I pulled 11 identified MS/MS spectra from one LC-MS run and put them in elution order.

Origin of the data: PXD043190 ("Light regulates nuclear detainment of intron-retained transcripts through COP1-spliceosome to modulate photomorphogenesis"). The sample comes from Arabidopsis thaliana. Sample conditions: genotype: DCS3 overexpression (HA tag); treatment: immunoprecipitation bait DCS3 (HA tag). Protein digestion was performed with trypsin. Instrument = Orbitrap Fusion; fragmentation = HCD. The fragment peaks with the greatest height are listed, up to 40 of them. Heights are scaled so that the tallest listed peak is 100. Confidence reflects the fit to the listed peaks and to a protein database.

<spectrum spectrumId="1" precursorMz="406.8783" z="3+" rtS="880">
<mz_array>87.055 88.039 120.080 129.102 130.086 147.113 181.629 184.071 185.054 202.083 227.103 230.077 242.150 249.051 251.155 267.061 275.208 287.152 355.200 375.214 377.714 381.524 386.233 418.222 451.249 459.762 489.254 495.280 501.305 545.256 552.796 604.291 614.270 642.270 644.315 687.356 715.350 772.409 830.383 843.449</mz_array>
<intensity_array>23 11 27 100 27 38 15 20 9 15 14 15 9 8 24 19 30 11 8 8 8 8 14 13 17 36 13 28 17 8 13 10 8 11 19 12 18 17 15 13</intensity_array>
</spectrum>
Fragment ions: [(87.055, "a1"), (88.039, "Imm-D"), (120.080, "Imm-F"), (129.102, "y1-H2O"), (130.086, "y1-NH3"), (147.113, "y1"), (202.083, "a2"), (227.103, "int(PE)"), (230.077, "b2"), (242.150, "y4-H2O++"), (251.155, "y4++"), (275.208, "y2"), (355.200, "int(PEK)"), (375.214, "int(AFR)"), (377.714, "y6-NH3++"), (386.233, "y6++"), (418.222, "int(FRN)"), (451.249, "y7-NH3++"), (459.762, "y7++"), (489.254, "int(AFRN)"), (495.280, "y8++"), (501.305, "y4"), (552.796, "y9++"), (604.291, "b5")]
Best match: NDAFRNPEKK (confident, 99%)
Monoisotopic mass: 1217.6153 Da | Share of listed intensity explained: 71%

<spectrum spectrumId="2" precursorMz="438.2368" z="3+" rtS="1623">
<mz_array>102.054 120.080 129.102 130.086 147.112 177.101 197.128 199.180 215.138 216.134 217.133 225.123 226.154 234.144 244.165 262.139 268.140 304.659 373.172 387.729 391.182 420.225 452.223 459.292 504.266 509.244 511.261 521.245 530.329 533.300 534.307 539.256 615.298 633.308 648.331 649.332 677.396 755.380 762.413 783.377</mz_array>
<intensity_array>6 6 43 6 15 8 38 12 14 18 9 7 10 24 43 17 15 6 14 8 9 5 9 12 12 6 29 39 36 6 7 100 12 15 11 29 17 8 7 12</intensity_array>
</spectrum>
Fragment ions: [(120.080, "Imm-F"), (129.102, "y1-H2O"), (130.086, "y1-NH3"), (147.112, "y1"), (216.134, "int(SK)"), (226.154, "y2-H2O"), (244.165, "y2"), (268.140, "b2"), (387.729, "y7++"), (452.223, "b4"), (459.292, "y4"), (511.261, "a5"), (521.245, "b5-H2O"), (530.329, "y5"), (539.256, "b5"), (677.396, "y6"), (755.380, "a7"), (783.377, "b7")]
Best match: (-17.03)-QRPSSPFASKPK (confident, 99%)
Monoisotopic mass: 1311.6935 Da | Share of listed intensity explained: 61%

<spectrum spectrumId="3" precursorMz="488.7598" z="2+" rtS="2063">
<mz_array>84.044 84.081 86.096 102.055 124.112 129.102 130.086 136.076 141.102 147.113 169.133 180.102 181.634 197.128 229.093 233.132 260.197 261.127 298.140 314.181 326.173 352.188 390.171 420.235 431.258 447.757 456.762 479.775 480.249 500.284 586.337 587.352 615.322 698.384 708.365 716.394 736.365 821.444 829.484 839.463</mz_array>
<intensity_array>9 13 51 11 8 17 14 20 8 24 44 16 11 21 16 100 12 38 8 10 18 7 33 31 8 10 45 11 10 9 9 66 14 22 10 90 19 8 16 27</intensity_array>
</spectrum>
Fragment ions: [(84.044, "Imm-E-H2O"), (84.081, "Imm-K-NH3"), (86.096, "Imm-L/I"), (102.055, "Imm-E"), (129.102, "y1-H2O"), (130.086, "y1-NH3"), (147.113, "y1"), (197.128, "b2-CH4SO"), (229.093, "int(GGN)"), (233.132, "a2"), (260.197, "y2"), (261.127, "b2"), (326.173, "b3-CH4SO"), (390.171, "b3"), (431.258, "y4"), (456.762, "parent-CH4SO++"), (480.249, "parent-NH3++"), (587.352, "y6"), (698.384, "y7-H2O"), (716.394, "y7"), (829.484, "y8")]
Best match: M(+15.99)LEVGGNIK (confident, 99%)
Monoisotopic mass: 975.5059 Da | Share of listed intensity explained: 69%

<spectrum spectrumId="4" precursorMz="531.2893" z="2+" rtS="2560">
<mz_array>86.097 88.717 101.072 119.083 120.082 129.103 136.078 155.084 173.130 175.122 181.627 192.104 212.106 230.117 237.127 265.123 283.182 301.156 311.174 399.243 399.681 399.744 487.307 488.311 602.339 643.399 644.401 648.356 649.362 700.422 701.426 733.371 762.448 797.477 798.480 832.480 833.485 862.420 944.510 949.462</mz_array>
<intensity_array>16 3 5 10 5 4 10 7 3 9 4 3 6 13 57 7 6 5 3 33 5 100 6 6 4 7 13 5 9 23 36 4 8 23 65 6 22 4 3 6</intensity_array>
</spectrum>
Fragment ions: [(86.097, "Imm-L/I"), (101.072, "Imm-Q"), (120.082, "Imm-F"), (175.122, "y1"), (212.106, "b2-H2O"), (230.117, "b2"), (301.156, "b3"), (648.356, "y5"), (832.480, "y7")]
Best match: TQAITFQPR (fairly confident, 90%)
Monoisotopic mass: 1060.5665 Da | Share of listed intensity explained: 12%

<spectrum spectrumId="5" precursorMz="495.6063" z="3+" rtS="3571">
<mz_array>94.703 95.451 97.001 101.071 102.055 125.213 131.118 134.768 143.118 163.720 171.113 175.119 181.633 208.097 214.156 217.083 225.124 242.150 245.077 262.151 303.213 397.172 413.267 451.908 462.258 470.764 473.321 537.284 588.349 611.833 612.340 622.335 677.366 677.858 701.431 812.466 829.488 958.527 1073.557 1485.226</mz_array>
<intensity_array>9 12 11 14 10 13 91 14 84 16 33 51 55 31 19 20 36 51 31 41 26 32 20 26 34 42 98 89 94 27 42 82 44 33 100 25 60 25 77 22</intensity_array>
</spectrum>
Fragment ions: [(101.071, "Imm-Q"), (102.055, "Imm-E"), (143.118, "int(GI-CO)"), (171.113, "int(GI)"), (175.119, "y1"), (214.156, "a2"), (217.083, "int(DE-CO)"), (225.124, "b2-NH3"), (242.150, "b2"), (245.077, "int(DE)"), (303.213, "y2"), (470.764, "y8-H2O++"), (473.321, "y4"), (537.284, "y9++"), (588.349, "y5"), (622.335, "y11++"), (677.366, "y12-H2O++"), (677.858, "y12-NH3++"), (701.431, "y6"), (812.466, "y7-NH3"), (829.488, "y7"), (958.527, "y8"), (1073.557, "y9")]
Best match: LQGIDEQLDGLKR (confident, 99%)
Monoisotopic mass: 1483.7995 Da | Share of listed intensity explained: 70%

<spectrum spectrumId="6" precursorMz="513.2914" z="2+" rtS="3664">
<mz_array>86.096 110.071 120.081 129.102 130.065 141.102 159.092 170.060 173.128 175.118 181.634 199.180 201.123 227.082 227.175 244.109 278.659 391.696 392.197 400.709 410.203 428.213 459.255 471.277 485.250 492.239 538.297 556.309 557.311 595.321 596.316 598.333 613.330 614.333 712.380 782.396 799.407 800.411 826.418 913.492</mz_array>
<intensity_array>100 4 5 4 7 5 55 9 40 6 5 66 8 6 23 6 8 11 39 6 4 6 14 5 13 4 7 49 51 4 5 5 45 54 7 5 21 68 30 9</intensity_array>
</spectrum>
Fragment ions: [(86.096, "Imm-L/I"), (129.102, "y1-H2O"), (159.092, "Imm-W"), (199.180, "a2"), (227.175, "b2"), (244.109, "int(WG)"), (278.659, "y6++"), (391.696, "y8-NH3++"), (410.203, "int(PPGTG)"), (459.255, "y5"), (538.297, "y6-H2O"), (556.309, "y6"), (595.321, "y7-H2O"), (613.330, "y7"), (799.407, "y8")]
Best match: LIWGPPGTGK (fairly confident, 90%)
Monoisotopic mass: 1024.5706 Da | Share of listed intensity explained: 51%

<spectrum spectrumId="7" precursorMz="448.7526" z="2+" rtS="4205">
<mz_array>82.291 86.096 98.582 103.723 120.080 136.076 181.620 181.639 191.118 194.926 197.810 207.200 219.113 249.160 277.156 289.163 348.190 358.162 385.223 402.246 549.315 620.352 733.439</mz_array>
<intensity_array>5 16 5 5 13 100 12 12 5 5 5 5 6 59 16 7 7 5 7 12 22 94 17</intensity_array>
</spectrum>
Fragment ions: [(86.096, "Imm-L/I"), (120.080, "Imm-F"), (136.076, "Imm-Y"), (191.118, "int(AF-CO)"), (219.113, "int(AF)"), (249.160, "a2"), (277.156, "b2"), (289.163, "y3"), (348.190, "b3"), (385.223, "y4-NH3"), (402.246, "y4"), (549.315, "y5"), (620.352, "y6"), (733.439, "y7")]
Best match: YLAFLGGR (confident, 99%)
Monoisotopic mass: 895.4916 Da | Share of listed intensity explained: 87%

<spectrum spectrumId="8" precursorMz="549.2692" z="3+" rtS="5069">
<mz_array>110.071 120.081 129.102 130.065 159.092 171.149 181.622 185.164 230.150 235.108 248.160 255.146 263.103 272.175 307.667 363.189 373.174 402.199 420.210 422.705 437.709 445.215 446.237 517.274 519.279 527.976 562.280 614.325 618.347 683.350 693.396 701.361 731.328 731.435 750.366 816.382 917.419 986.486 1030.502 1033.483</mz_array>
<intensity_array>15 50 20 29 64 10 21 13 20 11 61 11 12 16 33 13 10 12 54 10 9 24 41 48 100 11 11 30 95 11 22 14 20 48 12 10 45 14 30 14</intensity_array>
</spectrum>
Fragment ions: [(110.071, "Imm-H"), (120.081, "Imm-F"), (235.108, "a2"), (255.146, "y2-NH3"), (263.103, "b2"), (272.175, "y2"), (307.667, "y6++"), (373.174, "int(GIDS)"), (446.237, "y4"), (517.274, "y5"), (562.280, "y11++"), (614.325, "y6"), (683.350, "y7-H2O"), (701.361, "y7"), (816.382, "y8"), (986.486, "y10")]
Best match: FDFLHGIDSPASSPR (confident, 99%)
Monoisotopic mass: 1644.7896 Da | Share of listed intensity explained: 31%
Probable co-eluting peptide: TKEEGWWLVVGDTK/3 at m/z 549.95, with b2 230.150, y2 248.160, y3 363.189, y4 420.210, y5 519.279, y6 618.347, y7 731.435, b7 917.419, b8 1030.502

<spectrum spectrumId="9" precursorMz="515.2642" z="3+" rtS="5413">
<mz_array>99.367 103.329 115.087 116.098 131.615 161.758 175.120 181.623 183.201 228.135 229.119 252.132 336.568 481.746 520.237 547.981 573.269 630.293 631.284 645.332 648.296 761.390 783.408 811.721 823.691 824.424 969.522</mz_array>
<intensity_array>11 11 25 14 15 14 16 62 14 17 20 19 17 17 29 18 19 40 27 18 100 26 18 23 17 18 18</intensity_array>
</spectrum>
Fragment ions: [(175.120, "y1"), (228.135, "b2"), (229.119, "int(DL)"), (520.237, "y4"), (573.269, "b5"), (648.296, "y6"), (783.408, "b7")]
Best match: INMVDLPLGATEDR (fairly confident, 90%)
Monoisotopic mass: 1542.7712 Da | Share of listed intensity explained: 34%

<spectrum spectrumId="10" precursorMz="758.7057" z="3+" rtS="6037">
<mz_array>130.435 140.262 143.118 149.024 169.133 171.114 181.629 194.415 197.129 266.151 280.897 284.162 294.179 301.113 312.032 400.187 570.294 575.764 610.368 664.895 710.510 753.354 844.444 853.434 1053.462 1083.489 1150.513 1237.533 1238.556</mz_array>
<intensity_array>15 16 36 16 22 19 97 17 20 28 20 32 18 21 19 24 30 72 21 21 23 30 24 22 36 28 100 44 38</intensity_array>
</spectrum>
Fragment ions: [(143.118, "a2"), (169.133, "int(VP-CO)"), (171.114, "b2"), (197.129, "int(VP)"), (266.151, "int(PVS-H2O)"), (284.162, "int(PVS)"), (294.179, "y2"), (301.113, "int(NDA)"), (400.187, "b4"), (570.294, "b6"), (575.764, "y10++"), (753.354, "y6"), (853.434, "b9"), (1053.462, "y9"), (1150.513, "y10"), (1237.533, "y11")]
Best match: GLNDAVPVSIASPGQDGSWEFK (fairly confident, 90%)
Monoisotopic mass: 2273.0964 Da | Share of listed intensity explained: 61%

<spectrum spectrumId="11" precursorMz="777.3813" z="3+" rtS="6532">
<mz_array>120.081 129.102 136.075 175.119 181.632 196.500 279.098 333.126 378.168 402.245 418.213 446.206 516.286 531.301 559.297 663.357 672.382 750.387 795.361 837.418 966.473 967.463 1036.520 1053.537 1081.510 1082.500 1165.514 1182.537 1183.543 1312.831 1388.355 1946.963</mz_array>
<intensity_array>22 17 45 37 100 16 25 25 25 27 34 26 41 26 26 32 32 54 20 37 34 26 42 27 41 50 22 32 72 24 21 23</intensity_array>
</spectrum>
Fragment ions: [(120.081, "Imm-F"), (136.075, "Imm-Y"), (175.119, "y1"), (279.098, "int(YD)"), (333.126, "b4"), (378.168, "int(VYD)"), (402.245, "y3"), (418.213, "a5"), (446.206, "b5"), (516.286, "y4"), (559.297, "b6"), (663.357, "y5"), (672.382, "b7"), (750.387, "y6"), (837.418, "y7"), (966.473, "y8"), (1081.510, "y9"), (1165.514, "y10-NH3"), (1182.537, "y10")]
Best match: GAM(+15.99)GILLVYDVTDESSFNNIR (confident, 99%)
Monoisotopic mass: 2329.1260 Da | Share of listed intensity explained: 57%